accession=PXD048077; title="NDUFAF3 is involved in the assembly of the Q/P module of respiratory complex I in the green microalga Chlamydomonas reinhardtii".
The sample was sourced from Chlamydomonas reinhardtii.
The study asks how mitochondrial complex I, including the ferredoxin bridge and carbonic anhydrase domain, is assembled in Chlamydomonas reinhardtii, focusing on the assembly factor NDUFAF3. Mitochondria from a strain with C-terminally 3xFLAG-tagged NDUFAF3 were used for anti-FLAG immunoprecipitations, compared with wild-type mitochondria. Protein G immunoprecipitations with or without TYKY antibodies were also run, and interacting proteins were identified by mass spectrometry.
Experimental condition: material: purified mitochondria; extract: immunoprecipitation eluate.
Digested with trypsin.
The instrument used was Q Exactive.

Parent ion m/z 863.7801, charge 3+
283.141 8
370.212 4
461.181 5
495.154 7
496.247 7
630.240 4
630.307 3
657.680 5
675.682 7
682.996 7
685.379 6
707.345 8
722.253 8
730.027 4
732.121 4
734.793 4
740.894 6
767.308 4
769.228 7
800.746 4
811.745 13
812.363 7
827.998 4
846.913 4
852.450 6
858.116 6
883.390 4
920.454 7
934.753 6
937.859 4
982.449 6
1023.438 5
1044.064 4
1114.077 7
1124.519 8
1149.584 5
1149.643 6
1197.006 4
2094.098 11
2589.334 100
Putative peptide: GVHAMGGMAAQIPIKDDPAANAAALAK
Estimated confidence: 60%
Assigned peaks:
- y25^3+, 811.745
- b17^2+, 846.913
- b10, 883.390
- y22, 2094.098
- prec, 2589.334